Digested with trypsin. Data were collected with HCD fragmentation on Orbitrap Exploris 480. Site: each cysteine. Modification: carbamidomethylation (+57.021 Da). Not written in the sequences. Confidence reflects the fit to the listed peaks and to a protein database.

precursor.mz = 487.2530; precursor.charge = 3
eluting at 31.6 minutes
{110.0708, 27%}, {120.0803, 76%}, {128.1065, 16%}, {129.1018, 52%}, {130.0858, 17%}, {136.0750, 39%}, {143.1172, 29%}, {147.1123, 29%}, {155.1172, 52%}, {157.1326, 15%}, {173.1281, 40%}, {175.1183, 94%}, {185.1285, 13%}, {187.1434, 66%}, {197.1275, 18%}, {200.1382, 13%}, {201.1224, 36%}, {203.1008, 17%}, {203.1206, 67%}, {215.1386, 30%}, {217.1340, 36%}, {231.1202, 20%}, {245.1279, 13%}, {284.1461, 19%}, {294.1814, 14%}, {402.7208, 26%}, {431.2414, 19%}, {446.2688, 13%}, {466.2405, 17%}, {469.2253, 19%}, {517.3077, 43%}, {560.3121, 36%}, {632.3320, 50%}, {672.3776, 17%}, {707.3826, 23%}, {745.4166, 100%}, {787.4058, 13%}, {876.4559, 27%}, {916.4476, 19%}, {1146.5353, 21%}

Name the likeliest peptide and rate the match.
VTITEEDGALHFK - confident

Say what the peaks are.
120.0803: immonium F
129.1018: y1-H2O
173.1281: a2
201.1224: b2
147.1123: y1
110.0708: immonium H
1146.5353: y10
916.4476: y8
431.2414: y3
672.3776: y6
130.0858: y1-NH3
294.1814: y2
787.4058: y7

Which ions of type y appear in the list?
y1, y2, y3, y6, y7, y8 and y10.